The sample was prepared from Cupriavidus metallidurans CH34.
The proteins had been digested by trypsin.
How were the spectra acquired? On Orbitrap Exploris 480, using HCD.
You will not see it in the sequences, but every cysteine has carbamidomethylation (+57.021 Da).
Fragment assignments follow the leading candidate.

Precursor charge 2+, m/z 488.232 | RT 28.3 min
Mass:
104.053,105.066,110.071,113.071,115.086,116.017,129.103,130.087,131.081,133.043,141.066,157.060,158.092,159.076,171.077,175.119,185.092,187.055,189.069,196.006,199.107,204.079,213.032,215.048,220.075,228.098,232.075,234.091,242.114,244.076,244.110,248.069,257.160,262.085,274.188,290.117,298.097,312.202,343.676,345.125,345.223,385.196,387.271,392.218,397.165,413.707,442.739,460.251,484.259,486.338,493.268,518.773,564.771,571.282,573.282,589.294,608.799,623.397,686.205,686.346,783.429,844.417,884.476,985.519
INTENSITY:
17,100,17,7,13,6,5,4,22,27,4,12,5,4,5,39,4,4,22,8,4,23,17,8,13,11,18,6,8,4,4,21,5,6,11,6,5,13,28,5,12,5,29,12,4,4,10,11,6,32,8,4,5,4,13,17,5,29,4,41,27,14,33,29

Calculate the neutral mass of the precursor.
By the relation M = (m/z − 1.00728) × 2, M is 974.449 Da.

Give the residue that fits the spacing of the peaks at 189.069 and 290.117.
The peaks are 101.048 apart, matching threonine (T) with residue mass 101.048.

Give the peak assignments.
imm. M: 104.053
y1-17: 158.092
y1: 175.119
b2: 189.069
b3: 290.117
y6^2: 343.676
y3: 345.223
y7-18^2: 385.196
y8-18^2: 413.707
y4: 460.251
y5-18: 571.282
y5: 589.294
y6: 686.346
y8: 844.417

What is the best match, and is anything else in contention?
MGTPEDVAR (very likely, 95%)
Apparently also in the isolation window: SCACTTCHVIVR, charge 3, m/z 488.56; its peaks: b2 248.069, y2 274.188, y3 387.271, y4 486.338, y5 623.397, y6 783.429, y7 884.476, y8 985.519